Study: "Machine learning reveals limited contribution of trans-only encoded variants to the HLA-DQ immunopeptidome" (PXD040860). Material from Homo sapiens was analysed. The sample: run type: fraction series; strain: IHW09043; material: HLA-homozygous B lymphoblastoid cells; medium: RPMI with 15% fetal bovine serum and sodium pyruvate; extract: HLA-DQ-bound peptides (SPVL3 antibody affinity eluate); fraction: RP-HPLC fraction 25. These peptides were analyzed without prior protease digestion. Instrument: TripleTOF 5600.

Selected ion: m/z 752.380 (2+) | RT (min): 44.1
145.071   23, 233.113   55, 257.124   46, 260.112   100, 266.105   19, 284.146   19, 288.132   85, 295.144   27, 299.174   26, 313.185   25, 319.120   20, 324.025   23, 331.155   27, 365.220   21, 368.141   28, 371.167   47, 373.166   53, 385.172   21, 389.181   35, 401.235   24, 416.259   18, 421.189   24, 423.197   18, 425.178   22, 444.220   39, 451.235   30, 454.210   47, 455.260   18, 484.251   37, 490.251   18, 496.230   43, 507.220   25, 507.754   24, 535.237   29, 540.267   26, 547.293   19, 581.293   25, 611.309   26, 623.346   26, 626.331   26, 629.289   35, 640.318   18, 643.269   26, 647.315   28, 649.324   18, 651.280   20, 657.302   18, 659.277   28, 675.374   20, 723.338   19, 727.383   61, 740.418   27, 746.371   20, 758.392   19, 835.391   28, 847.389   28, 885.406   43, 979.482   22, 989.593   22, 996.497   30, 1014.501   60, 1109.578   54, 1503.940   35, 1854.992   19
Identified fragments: y2 = 233.113, internal QGA = 257.124, b2 = 288.132, internal IQG = 299.174, b3-18 = 371.167, internal LSGD = 373.166, b3 = 389.181, b4-18 = 484.251, y5 = 490.251, y8 = 746.371, b7 = 758.392, b10-18 = 996.497, b10 = 1014.501, b11-18 = 1109.578
Hits:
1. TWTIQGAANALSGDV (85%)
2. TWTLQGAANALSGDV (5%)
The sequence fits with Ile and with Leu.
Calculated mass: 1502.7365 Da | Bonds covered: 5 of 14 | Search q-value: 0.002 | Order not fixed by the main ion series: T1-W2, I4-A7, A8-A10, L11-G13, D14-V15